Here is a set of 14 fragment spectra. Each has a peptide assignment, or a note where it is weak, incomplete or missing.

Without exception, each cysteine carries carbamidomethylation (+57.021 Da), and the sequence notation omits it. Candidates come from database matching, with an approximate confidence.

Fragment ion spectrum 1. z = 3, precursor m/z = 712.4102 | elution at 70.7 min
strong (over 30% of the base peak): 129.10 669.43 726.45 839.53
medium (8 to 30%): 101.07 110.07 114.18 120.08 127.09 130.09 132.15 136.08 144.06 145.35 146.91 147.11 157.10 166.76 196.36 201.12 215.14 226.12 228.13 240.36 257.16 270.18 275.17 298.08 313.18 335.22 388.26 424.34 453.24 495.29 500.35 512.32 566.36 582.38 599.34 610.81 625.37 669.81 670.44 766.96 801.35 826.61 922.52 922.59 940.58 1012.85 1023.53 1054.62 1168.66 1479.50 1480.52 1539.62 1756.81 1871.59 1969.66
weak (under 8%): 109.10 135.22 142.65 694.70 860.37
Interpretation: (carb)-GVLKAVENINNTLGPALLQK - 80% or GVLK(carb)AVENINNTLGPALLQK - 20%
The doubt is over which residue is modified.
Interpreted peaks for the leading candidate:
ion	m/z
y7	726.45
y8	839.53
y1-18	129.10
y6	669.43
y3	388.26
y10	1054.62
y1	147.11
b5	512.32
y6(2+)	335.22
y2	275.17
internal GPA	226.12
immonium Q	101.07
y9	940.58
b5-17	495.29
y2-18	257.16
y11	1168.66
y1-17	130.09
b18-17(2+)	922.52

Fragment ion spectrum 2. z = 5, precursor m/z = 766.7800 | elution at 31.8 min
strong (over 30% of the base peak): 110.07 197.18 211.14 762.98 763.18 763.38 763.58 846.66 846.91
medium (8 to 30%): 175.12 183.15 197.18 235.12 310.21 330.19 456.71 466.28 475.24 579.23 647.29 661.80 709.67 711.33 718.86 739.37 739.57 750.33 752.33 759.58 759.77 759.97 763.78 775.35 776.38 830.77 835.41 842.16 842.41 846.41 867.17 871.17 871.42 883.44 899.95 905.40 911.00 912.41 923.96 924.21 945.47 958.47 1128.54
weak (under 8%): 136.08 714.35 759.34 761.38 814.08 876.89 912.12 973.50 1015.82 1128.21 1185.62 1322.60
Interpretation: HPLVPNQGDHSAHLPRPQQHFLPNQAHQGDHYR via the M+1 peak - 35% or HPLVPNQGDHSAHLPRPQQ(deam)HFLPNQAHQGDHYR - 25% or HPLVPNQGDHSAHLPRPQ(deam)QHFLPNQAHQGDHYR - 25%
Interpreted peaks for the leading candidate:
ion	m/z
p-17(5+)	763.18
p-17(5+) M+1	763.38
immonium H	110.07
p-17(5+) M+2	763.58
p-18(5+)	762.98
b2	235.12
y29(3+) M+1	1128.54
y3	475.24
p-17(5+) M+3	763.78
y5	647.29
y6	775.35
y7	912.41
y11(2+)	661.80
b3-18	330.19
y1	175.12
internal PLV	310.21
b9	958.47
y7(2+)	456.71
y29(3+)	1128.21
y23(3+)	912.12
y11	1322.60
immonium Y	136.08

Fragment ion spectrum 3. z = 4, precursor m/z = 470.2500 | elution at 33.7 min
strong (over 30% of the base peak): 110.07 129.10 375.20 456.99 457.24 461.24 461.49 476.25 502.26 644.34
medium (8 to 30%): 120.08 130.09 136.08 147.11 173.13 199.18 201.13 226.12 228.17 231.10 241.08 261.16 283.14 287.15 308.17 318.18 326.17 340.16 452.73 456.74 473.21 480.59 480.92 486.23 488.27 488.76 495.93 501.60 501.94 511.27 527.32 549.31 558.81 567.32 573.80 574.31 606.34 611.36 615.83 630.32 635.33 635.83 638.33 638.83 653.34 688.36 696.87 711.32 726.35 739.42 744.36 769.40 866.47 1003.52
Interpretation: EEVKVEGLHINGPTGGNK - 99%
Monoisotopic mass: 1876.9643 Da
Intensity explained: 57%
Interpreted peaks:
ion	m/z
b12-18(2+)	644.34
y4	375.20
y1-18	129.10
y5	476.25
b9-18(2+)	502.26
immonium H	110.07
b11-18(2+)	615.83
b5-18	567.32
y3	318.18
b8-18	866.47
y1	147.11
b12(2+)	653.34
b9-18	1003.52
y12-18(2+) M+1	574.31
y7	630.32
b2-18	241.08
y8-18	726.35
y10-18(2+)	488.76
y6(2+)	287.15
y13-18(2+) M+1	638.83
y14(2+)	696.87
internal VK	228.17
y12-18(2+)	573.80
y2	261.16
y8	744.36
y13-18(2+)	638.33
b9(2+)	511.27
b10-18(2+)	558.81
internal GLH	308.17
y1-17	130.09
a2	231.10

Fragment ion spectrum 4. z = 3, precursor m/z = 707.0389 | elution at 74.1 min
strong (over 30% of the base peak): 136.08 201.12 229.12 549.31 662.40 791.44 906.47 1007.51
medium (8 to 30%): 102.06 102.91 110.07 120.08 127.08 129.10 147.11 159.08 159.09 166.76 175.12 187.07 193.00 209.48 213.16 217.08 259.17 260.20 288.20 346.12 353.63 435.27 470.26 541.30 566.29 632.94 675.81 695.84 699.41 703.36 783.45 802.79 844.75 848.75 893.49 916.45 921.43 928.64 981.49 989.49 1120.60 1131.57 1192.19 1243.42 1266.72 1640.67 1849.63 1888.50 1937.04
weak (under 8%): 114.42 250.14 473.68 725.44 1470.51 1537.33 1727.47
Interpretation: VELQAK(carb)ADTLTDEINFLR - 95%
Monoisotopic mass: 2118.0957 Da
Intensity explained: 58%
Interpreted peaks:
ion	m/z
y8	1007.51
y7	906.47
b2	229.12
y5	662.40
y4	549.31
y6	791.44
a2	201.12
y1	175.12
immonium F	120.08
internal AD	187.07
y3	435.27
b16(2+)	916.45
internal AD-28	159.08
internal TDE	346.12
b5	541.30
internal DT	217.08
y2	288.20
b9-18	981.49
b4	470.26
y9	1120.60
y12-17(2+)	695.84
immonium E	102.06

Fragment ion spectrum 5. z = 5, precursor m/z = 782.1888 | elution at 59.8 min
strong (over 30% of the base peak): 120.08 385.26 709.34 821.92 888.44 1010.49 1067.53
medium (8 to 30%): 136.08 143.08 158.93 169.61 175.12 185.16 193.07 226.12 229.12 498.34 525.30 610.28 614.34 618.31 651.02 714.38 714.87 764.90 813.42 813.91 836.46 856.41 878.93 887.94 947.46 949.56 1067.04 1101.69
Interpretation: NLHNMVFIVDPAHETTAELMN(deam)TAEMFLSNHIPLR - 65% or NLHNMVFIVDPAHETTAELMNTAEMFLSNHIPLR via the M+1 peak - 25%
The extra dalton could be deamidation or an isotope peak.
Interpreted peaks for the leading candidate:
ion	m/z
b18(2+)	1010.49
y3	385.26
immonium F	120.08
b6	709.34
y14-17(2+)	813.91
b7	856.41
y15-18(2+)	878.93
y8	949.56
b19(2+)	1067.04
y12(2+)	714.38
y7	836.46
y13(2+)	764.90
y15(2+)	887.94
y4	498.34
b5	610.28
y14-18(2+)	813.42
y1	175.12
y10(2+)	614.34

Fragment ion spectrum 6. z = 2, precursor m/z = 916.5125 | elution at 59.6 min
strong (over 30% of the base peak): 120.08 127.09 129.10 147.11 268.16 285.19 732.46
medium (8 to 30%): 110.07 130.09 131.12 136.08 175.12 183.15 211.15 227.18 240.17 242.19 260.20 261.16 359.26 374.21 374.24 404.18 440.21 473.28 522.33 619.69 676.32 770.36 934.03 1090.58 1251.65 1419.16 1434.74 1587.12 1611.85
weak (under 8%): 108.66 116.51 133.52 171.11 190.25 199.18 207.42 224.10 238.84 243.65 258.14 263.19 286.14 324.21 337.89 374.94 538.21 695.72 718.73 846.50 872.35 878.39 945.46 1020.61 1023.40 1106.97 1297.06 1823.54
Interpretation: (carb)-IKIGSTVEDNPLYVLK - 99%
Monoisotopic mass: 1831.0091 Da
Intensity explained: 52%
Interpreted peaks:
ion	m/z
b2	285.19
a1	129.10
y6	732.46
b2-17	268.16
y1	147.11
internal PLY	374.21
immonium Y	136.08
y2	260.20
y2-18	242.19
y3	359.26
y1-17	130.09
y4	522.33
internal PL-28	183.15
internal PL	211.15
internal DNPL	440.21
y13	1434.74
y9	1090.58
internal PLYV	473.28
y7	846.50
internal IGS	258.14
internal IG	171.11

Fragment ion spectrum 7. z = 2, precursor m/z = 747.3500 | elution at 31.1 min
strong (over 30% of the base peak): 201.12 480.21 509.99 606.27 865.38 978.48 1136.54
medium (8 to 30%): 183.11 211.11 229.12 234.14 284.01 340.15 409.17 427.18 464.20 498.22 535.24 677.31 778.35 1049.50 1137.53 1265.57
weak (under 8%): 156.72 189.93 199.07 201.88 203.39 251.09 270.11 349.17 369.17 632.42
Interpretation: EVQ(deam)SALSTAAADDSK - 99%
Monoisotopic mass: 1492.6893 Da
Intensity explained: 69%
Interpreted peaks:
ion	m/z
y9	865.38
y10	978.48
a2	201.12
y12	1136.54
y6	606.27
y13	1265.57
b2	229.12
y11	1049.50
y8	778.35
y5	535.24
y7	677.31
b5-18	498.22
b2-18	211.11
b4-18	427.18
y2	234.14
y4	464.20
b3-18	340.15
y3	349.17

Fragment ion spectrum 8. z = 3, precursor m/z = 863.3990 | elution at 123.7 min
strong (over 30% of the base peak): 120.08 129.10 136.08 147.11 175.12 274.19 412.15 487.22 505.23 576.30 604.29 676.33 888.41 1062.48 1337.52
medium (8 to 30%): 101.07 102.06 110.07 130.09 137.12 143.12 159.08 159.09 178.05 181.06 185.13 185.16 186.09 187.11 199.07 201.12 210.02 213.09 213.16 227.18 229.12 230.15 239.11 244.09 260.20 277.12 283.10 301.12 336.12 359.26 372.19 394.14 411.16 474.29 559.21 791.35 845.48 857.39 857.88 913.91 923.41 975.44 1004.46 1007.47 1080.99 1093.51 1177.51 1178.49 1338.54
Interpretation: (carb)-LDGKFSVVYAKCDSSPDSAEDVR - 85%
Monoisotopic mass: 2587.1860 Da
Intensity explained: 40%
Interpreted peaks:
ion	m/z
y2	274.19
a1	129.10
immonium Y	136.08
y8	888.41
immonium F	120.08
y6	676.33
y12	1337.52
y1	175.12
y10	1062.48
p-18(3+)	857.39
y9	975.44
y11	1177.51
y3-17	372.19
immonium E	102.06
y7	791.35

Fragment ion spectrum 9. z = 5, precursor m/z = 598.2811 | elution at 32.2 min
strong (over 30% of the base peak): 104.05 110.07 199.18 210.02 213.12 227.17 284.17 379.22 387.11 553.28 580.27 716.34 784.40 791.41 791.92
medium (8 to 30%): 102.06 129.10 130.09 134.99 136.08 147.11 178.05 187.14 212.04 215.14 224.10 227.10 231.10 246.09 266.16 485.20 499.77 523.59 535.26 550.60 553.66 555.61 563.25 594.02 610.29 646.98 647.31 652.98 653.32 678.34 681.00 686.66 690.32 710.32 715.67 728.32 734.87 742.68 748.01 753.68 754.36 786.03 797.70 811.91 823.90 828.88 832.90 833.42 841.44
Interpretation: NGPESIMNSTEYPHGGSQGQLLHPGDHK - 90%
Monoisotopic mass: 2986.3628 Da
Intensity explained: 43%
Interpreted peaks:
ion	m/z
immonium M	104.05
y15(2+)	784.40
y2	284.17
y5	553.28
b6-18	580.27
immonium H	110.07
y16(2+)	832.90
y20(3+)	715.67
y2-18	266.16
immonium Y	136.08
y19(3+)	686.66
y18(3+) M+1	653.32
y5-18	535.26
y1-18	129.10
y18(3+)	652.98
y16(3+)	555.61
y13-18(2+)	678.34
y6	690.32
y1	147.11
immonium E	102.06
y21(3+)	753.68
b5	485.20
y16-18(2+)	823.90
y1-17	130.09

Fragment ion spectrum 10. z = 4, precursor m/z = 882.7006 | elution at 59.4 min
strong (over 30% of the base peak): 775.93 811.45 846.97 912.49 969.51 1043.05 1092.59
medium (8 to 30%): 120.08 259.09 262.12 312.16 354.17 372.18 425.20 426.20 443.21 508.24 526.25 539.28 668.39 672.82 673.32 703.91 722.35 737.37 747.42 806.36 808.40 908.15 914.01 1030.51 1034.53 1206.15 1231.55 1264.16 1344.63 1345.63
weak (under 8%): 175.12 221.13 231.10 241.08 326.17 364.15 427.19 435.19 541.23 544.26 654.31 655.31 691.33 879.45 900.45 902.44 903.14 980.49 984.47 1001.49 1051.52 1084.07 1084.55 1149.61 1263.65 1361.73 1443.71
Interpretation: EELATFDPVDNIVFNMAAGSAPMQLHLRATIR - 99%
Monoisotopic mass: 3526.7701 Da
Intensity explained: 83%
Interpreted peaks:
ion	m/z
y15(2+)	811.45
y16(2+)	846.97
y14(2+)	775.93
y19(2+)	1043.05
y18(2+)	969.51
y20(2+)	1092.59
y17(2+)	912.49
y11(2+)	668.39
b2	259.09
b3-18	354.17
y13(2+)	747.42
b5-18	526.25
immonium F	120.08
b7	806.36
b11	1231.55
b3	372.18
internal FN	262.12
b6-18	673.32
y12(2+)	703.91
b4-18	425.20
internal PVDNI	539.28
y25(3+)	908.15
internal PVDN	426.20
y19-17(2+)	1034.53
b4	443.21
b12 M+1	1345.63
y22(2+)	1206.15
b12	1344.63
internal DPV	312.16
a2	231.10
y1	175.12
b5	544.26
y23(2+)	1263.65
b6	691.33
y20-17(2+)	1084.07
internal DPVD	427.19
b9-18	984.47
b2-18	241.08
internal TFD	364.15
b13	1443.71
internal ATFD	435.19
y25(2+)	1361.73

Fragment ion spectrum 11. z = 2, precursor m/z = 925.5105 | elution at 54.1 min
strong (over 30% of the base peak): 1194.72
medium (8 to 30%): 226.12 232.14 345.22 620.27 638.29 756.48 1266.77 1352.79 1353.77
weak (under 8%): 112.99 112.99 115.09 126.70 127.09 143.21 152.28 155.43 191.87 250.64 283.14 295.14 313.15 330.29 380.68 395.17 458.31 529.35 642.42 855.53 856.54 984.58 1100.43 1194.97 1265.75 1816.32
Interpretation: AGSGPQSAPLEVNLAILGR - 99%
Monoisotopic mass: 1849.0058 Da
Intensity explained: 74%
Interpreted peaks:
ion	m/z
y11	1194.72
internal PQ	226.12
b8-18	638.29
y3	345.22
y7	756.48
y2	232.14
y13	1352.79
y12	1265.75
y5	529.35
y8 M+1	856.54
y8	855.53
y9	984.58
internal PQS-18	295.14
y6	642.42
internal GPQ	283.14
internal PQS	313.15
y4	458.31

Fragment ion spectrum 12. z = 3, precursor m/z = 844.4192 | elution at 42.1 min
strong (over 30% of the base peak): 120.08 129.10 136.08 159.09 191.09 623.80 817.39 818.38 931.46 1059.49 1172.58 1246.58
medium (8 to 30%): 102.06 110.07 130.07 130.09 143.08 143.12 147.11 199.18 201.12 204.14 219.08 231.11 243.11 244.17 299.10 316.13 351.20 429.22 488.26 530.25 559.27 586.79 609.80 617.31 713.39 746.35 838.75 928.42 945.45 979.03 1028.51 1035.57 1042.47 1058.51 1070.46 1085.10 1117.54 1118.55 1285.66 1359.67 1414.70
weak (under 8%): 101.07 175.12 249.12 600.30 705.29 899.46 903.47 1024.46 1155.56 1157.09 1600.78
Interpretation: SMGGKEDLIWELLNQAQ(deam)EHFGK - 99%
Monoisotopic mass: 2530.2162 Da
Intensity explained: 80%
Interpreted peaks:
ion	m/z
immonium W	159.09
b9	931.46
y9	1059.49
b8	818.38
b11	1246.58
y7	817.39
immonium F	120.08
y10	1172.58
y1-18	129.10
b11(2+)	623.80
a2	191.09
internal WE	316.13
y2	204.14
b10	1117.54
b10(2+)	559.27
y4	488.26
y3	351.20
b12	1359.67
y11	1285.66
y8	945.45
b2	219.08
y8-17	928.42
immonium E	102.06
y9-17	1042.47
y5	617.31
immonium H	110.07
y6	746.35
y1	147.11
y12	1414.70
internal IWE	429.22
y10(2+)	586.79
y1-17	130.09
internal NQ	243.11
p-17(3+)	838.75
y9(2+)	530.25
b5(2+)	231.11
immonium Q	101.07
y10-17	1155.56
y13	1600.78
y20(2+)	1157.09
a9	903.47
b7	705.29

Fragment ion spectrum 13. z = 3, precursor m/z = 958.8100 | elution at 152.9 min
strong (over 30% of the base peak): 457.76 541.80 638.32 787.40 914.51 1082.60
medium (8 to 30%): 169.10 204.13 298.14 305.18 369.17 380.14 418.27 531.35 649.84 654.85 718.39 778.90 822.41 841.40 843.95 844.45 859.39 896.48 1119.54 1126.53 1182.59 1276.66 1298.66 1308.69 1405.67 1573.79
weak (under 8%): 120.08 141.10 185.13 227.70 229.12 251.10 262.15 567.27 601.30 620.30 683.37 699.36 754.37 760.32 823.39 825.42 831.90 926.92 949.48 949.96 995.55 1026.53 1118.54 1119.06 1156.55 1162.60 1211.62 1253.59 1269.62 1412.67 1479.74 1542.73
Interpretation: PAEAPTAPSPAQTLEN(deam)SEPAPVSQLQSR - 55% or PAEAPTAPSPAQTLENSEPAPVSQLQSR via the M+1 peak - 40%
Interpreted peaks for the leading candidate:
ion	m/z
y10	1082.60
y8	914.51
b7	638.32
y8(2+)	457.76
y10(2+)	541.80
b4	369.17
b3	298.14
b2	169.10
y6	718.39
y12(2+)	649.84
y12	1298.66
b9	822.41
y8-18	896.48
b12	1118.54
a2	141.10
b7-18	620.30
y11	1211.62
y2	262.15
b6	567.27
y21(2+)	1119.06
y14	1542.73

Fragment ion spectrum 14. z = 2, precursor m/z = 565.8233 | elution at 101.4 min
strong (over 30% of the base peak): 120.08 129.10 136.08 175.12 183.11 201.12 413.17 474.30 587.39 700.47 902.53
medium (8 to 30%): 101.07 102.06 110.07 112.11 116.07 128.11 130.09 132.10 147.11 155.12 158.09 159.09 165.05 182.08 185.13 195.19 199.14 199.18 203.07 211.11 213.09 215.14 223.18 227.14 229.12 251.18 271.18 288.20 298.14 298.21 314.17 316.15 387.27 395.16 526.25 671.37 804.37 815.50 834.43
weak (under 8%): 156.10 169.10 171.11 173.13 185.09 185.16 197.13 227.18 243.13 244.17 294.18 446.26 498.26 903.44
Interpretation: Q(deam)VSDLISVLR - 99%
Monoisotopic mass: 1129.6343 Da
Intensity explained: 50%
Interpreted peaks:
ion	m/z
a2	201.12
y8	902.53
y4	474.30
y5	587.39
y6	700.47
b4-18	413.17
y1	175.12
b2-18	211.11
y7	815.50
y2	288.20
b2	229.12
a1	102.06
internal SD	203.07
y1-17	158.09
b3	316.15
internal LI-28	199.18
b3-18	298.14
y2-17	271.18
y3	387.27
b5-18	526.25
internal LI	227.18

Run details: Species: Homo sapiens. Digestion enzyme: trypsin. The fragmentation method was HCD.